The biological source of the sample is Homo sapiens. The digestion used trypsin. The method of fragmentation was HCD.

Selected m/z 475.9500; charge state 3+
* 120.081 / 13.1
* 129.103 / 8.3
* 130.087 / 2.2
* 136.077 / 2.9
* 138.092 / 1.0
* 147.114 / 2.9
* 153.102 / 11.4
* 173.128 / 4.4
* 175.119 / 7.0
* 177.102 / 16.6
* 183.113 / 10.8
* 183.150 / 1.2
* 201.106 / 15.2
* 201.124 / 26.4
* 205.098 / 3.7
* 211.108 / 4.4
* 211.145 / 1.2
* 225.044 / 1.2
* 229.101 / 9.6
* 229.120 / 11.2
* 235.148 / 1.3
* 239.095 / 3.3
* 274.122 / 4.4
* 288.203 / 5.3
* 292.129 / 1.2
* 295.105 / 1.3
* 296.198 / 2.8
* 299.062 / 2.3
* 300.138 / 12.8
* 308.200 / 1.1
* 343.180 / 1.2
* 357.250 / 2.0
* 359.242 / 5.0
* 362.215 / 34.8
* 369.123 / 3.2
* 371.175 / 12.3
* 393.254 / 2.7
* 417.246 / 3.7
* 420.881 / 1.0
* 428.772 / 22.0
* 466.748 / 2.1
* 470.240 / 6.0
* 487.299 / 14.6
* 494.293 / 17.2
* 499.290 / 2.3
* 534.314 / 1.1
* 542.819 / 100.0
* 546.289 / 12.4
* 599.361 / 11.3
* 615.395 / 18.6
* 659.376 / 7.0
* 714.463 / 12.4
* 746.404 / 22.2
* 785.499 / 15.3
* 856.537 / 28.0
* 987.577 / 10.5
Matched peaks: 175.119 = y1, 288.203 = y2, 359.242 = y3, 487.299 = y4, 615.395 = y5, 308.200 = y5++, 714.463 = y6, 785.499 = y7, 393.254 = y7++, 856.537 = y8, 428.772 = y8++, 987.577 = y9, 494.293 = y9++, 542.819 = y10++, 362.215 = y10+++, 599.361 = y11++, 229.120 = b2, 211.108 = b2-H2O, 201.124 = a2, 183.150 = internal IP-CO, 201.106 = internal PM-CO, 211.145 = internal IP, 229.101 = internal PM, 274.122 = internal MAA, 300.138 = internal PMA, 371.175 = internal PMAA
ID: EVIPMAAVKQALR [0.90]
Mods: none | Chemical formula: C63H112N18O17S | Calculated monoisotopic mass: 1424.8174 Da | Mass error: +7.6 ppm | Intensity explained: 72% | Cleavages seen: 11 of 12 | Protein match: Bcl-2-like protein 1 (BCL2L1, Q07817) | Location: 79-91 | Species: Homo sapiens | Order not fixed by the main ion series: E1-V2